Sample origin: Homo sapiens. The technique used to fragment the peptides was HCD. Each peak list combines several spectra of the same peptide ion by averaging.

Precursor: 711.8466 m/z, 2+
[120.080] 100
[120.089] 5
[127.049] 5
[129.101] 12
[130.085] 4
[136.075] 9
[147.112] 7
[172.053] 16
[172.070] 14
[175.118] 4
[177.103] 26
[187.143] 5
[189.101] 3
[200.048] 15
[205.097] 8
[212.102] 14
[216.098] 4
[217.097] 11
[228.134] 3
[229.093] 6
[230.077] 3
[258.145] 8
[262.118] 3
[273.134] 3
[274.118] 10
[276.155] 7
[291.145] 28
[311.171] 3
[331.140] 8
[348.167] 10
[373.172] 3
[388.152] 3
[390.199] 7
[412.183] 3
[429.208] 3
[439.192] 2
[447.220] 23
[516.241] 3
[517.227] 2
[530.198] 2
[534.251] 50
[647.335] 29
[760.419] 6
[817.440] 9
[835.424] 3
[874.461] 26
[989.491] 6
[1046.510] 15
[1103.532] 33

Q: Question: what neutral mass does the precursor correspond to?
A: 1421.679 Da, the result of (m/z minus 1.00728) times 2.

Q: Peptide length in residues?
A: 15 amino acid residues.

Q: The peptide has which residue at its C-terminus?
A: K, that is, lysine.

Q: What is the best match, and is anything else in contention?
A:
1. GFAGSEGGLLSGNEK [confident, 99%]

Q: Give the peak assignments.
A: imm. F at 120.08, y1-H2O at 129.10, y1-NH3 at 130.09, y1 at 147.11, int. GN at 172.07, a2 at 177.10, b2 at 205.10, int. AGS at 216.10, int. GGL at 228.13, y2-H2O at 258.15, y2 at 276.16, y3-NH3 at 373.17, int. SGNE at 388.15, y3 at 390.20, y4-H2O at 429.21, y4 at 447.22, y5-H2O at 516.24, y5-NH3 at 517.23, y5 at 534.25, y6 at 647.34, y7 at 760.42, y8 at 817.44, y9 at 874.46

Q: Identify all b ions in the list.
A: b2.

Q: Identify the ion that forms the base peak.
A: The signal at m/z 120.080 corresponds to imm. F, namely the immonium ion of phenylalanine.

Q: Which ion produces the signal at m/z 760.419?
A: m/z 760.419 is assigned as y7, that is, the last 7 residues (LLSGNEK), charge 1+.

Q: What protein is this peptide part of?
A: Keratin, type I cytoskeletal 28 (KRT28, Q7Z3Y7), residues 73 to 87.